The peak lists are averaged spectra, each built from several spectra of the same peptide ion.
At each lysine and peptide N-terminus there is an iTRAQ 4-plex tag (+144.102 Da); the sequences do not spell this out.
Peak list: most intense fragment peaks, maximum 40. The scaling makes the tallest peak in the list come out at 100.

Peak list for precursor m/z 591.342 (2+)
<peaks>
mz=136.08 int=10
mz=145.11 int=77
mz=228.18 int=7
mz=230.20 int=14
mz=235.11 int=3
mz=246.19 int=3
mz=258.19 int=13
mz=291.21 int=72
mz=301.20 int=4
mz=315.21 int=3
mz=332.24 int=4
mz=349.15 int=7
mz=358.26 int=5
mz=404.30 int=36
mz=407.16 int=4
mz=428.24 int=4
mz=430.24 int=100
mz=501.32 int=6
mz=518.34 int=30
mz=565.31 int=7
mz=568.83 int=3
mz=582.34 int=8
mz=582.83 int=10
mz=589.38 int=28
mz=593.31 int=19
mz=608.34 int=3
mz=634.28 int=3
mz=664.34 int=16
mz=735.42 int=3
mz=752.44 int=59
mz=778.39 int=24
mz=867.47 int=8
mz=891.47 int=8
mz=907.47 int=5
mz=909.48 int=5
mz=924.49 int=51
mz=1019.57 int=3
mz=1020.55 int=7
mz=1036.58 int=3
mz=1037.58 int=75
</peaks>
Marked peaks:
m/z 136.08: imm(Y)
m/z 145.11: intact tag
m/z 230.20: a1
m/z 235.11: int. YA
m/z 258.19: b1
m/z 291.21: y1
m/z 315.21: b2
m/z 349.15: int. YAN
m/z 404.30: y2
m/z 407.16: int. GDYA
m/z 430.24: b3
m/z 501.32: y3-NH3
m/z 518.34: y3
m/z 565.31: a4
m/z 582.34: precursor-H2O^2+
m/z 582.83: precursor-NH3^2+
m/z 589.38: y4
m/z 593.31: b4
m/z 664.34: b5
m/z 735.42: y5-NH3
m/z 752.44: y5
m/z 778.39: b6
m/z 867.47: y6
m/z 891.47: b7
m/z 907.47: y7-NH3
m/z 924.49: y7
Proposed peptide: LGDYANLK, probability 0.99
Mods: only the fixed ones | Elemental formula: C48[13C]6H88N12[15N]2O15 | Monoisotopic mass: 1180.6696 Da | Intensity explained: 83% | Residues whose order the peaks leave open: none

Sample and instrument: The sample under study is from Plasmodium falciparum. Fragmentation mode: HCD.